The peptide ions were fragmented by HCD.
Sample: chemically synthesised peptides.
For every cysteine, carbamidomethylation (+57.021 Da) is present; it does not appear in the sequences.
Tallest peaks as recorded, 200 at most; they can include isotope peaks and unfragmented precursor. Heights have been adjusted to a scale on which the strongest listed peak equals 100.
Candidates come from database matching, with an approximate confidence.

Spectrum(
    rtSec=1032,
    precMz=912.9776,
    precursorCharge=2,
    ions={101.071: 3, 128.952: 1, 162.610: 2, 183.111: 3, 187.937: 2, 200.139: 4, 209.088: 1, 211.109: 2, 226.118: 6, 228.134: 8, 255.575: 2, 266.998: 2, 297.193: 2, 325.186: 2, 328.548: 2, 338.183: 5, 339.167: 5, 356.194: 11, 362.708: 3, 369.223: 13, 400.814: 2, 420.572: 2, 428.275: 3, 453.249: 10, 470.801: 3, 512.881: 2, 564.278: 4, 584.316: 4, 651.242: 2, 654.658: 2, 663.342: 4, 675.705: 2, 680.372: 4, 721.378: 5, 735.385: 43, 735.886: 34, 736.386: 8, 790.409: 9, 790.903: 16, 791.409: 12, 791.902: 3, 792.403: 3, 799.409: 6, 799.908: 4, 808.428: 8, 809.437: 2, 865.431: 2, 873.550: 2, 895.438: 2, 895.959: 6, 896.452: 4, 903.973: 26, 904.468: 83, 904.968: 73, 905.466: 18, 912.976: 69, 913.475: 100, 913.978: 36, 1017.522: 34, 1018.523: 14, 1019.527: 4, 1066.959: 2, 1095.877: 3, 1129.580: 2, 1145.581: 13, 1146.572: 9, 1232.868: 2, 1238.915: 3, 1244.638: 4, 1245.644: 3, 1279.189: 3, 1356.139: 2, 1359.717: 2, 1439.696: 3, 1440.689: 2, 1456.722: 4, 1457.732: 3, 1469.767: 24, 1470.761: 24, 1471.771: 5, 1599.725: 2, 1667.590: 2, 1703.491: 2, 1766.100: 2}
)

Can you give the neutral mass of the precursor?
Neutral mass: 1823.941 Da; formula: (m/z − 1.00728) × 2.

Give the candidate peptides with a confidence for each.
QVQPQVQPQAHSQPPR
Reliability: 99%

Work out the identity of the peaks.
369.22 y(3), 584.32 y(5), 721.38 y(6), 1017.52 y(9), 1145.58 y(10), 1244.64 y(11), 1469.77 y(13), 735.39 y(13)^2, 799.41 y(14)^2, 228.13 b(2), 356.19 b(3), 453.25 b(4), 680.37 b(6), 808.43 b(7), 1456.72 b(13), 790.90 y(14)-NH3^2, 211.11 b(2)-NH3, 338.18 b(3)-H2O, 339.17 b(3)-NH3, 564.28 b(5)-NH3, 663.34 b(6)-NH3, 790.41 b(7)-H2O, 1439.70 b(13)-NH3, 101.07 a(1), 200.14 a(2), 903.97 precursor-H2O^2, 904.47 precursor-NH3^2, 912.98 precursor^2, 226.12 int(QP), 325.19 int(VQP), 735.89 y(13)^2 M+1, 736.39 y(13)^2 M+2, 791.41 y(14)-NH3^2 M+1, 799.91 y(14)^2 M+1, 809.44 b(7) M+1, 904.97 precursor-NH3^2 M+1, 905.47 precursor-NH3^2 M+2, 913.48 precursor^2 M+1, 913.98 precursor^2 M+2, 1018.52 y(9) M+1, 1019.53 y(9) M+2, 1245.64 y(11) M+1, 1440.69 b(13)-NH3 M+1, 1457.73 b(13) M+1, 1470.76 y(13) M+1, 1471.77 y(13) M+2

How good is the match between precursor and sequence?
The deviation from the calculated m/z of 912.9768 is +0.9 ppm.

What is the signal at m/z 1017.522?
The signal at m/z 1017.522 is annotated y(9): the last 9 residues (PQAHSQPPR), charge 1+.

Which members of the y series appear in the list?
y3, y5, y6, y9, y10, y11, y13 and y14.

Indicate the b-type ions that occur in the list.
b2, b3, b4, b6, b7 and b13.